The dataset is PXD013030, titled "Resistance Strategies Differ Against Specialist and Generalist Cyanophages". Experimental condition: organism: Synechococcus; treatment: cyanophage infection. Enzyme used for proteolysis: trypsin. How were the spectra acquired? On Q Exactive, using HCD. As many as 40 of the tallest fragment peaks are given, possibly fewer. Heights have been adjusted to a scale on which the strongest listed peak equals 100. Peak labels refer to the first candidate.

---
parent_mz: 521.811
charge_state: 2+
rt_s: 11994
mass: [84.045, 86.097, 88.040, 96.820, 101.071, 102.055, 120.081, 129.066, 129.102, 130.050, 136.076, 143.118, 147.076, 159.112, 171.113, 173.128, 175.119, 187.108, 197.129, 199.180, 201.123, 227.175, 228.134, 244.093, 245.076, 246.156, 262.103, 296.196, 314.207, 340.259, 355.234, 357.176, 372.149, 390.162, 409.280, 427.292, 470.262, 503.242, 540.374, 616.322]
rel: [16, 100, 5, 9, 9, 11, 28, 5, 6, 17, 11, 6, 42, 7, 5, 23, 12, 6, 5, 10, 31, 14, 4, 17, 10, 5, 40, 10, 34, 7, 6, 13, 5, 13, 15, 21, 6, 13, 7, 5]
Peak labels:
ion	m/z
Imm-Q-NH3	84.045
Imm-L/I	86.097
Imm-D	88.040
Imm-Q	101.071
y1-H2O	129.066
y1-NH3	130.050
internal-LG-CO	143.118
y1	147.076
internal-LG	171.113
a2	173.128
internal-LI-CO	199.180
b2	201.123
internal-LI	227.175
y2-H2O	244.093
y2-NH3	245.076
y2	262.103
b3-H2O	296.196
b3	314.207
internal-LIL	340.259
internal-LLGA	355.234
internal-LGAD	357.176
y4-H2O	372.149
y4	390.162
b4-H2O	409.280
b4	427.292
y5	503.242
b5	540.374
First choice: SLILLLGADQ
Estimated probability: 99%
Modified residues: none; Chemical formula: C47H83N11O15; Calculated mass: 1041.6070 Da; Explained intensity: 81%; Bond coverage: 7 of 9; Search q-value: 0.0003; Observed mass: 1041.607 Da; Residues whose order the peaks leave open: S1-L2, G7-A8